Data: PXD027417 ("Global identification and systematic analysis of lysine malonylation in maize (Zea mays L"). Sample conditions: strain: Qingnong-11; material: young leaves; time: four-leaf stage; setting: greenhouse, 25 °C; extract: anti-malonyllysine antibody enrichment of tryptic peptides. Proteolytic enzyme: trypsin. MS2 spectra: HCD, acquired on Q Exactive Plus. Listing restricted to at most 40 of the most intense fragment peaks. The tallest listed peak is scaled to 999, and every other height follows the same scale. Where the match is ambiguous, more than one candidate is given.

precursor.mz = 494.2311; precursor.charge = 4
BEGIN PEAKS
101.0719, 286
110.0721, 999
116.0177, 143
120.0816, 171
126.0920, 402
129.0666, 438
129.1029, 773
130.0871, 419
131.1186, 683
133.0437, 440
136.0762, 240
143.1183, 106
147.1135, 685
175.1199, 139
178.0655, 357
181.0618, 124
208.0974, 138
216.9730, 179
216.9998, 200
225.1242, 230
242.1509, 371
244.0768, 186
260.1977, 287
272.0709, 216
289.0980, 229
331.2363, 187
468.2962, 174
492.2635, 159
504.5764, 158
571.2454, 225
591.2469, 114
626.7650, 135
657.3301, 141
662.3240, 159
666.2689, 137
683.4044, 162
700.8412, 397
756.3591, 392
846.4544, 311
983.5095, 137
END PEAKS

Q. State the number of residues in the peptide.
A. 15 residues in total.

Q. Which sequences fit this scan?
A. LQC(cam)QSC(cam)K(mal)HYSQHAIK
Chance of being right: 0.99

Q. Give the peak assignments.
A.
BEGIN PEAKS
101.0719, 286 Imm-Q
110.0721, 999 Imm-H
116.0177, 143 unassigned
120.0816, 171 unassigned
126.0920, 402 unassigned
129.0666, 438 unassigned
129.1029, 773 y_1-H2O
130.0871, 419 y_1-NH3
131.1186, 683 unassigned
133.0437, 440 Imm-C(cam)
136.0762, 240 Imm-Y
143.1183, 106 unassigned
147.1135, 685 y_1
175.1199, 139 unassigned
178.0655, 357 unassigned
181.0618, 124 unassigned
208.0974, 138 unassigned
216.9730, 179 unassigned
216.9998, 200 unassigned
225.1242, 230 b_2-NH3
242.1509, 371 b_2
244.0768, 186 unassigned
260.1977, 287 y_2
272.0709, 216 unassigned
289.0980, 229 unassigned
331.2363, 187 y_3
468.2962, 174 y_4
492.2635, 159 y_8(2+)
504.5764, 158 unassigned
571.2454, 225 unassigned
591.2469, 114 unassigned
626.7650, 135 unassigned
657.3301, 141 unassigned
662.3240, 159 unassigned
666.2689, 137 unassigned
683.4044, 162 unassigned
700.8412, 397 unassigned
756.3591, 392 unassigned
846.4544, 311 y_7
983.5095, 137 y_8
END PEAKS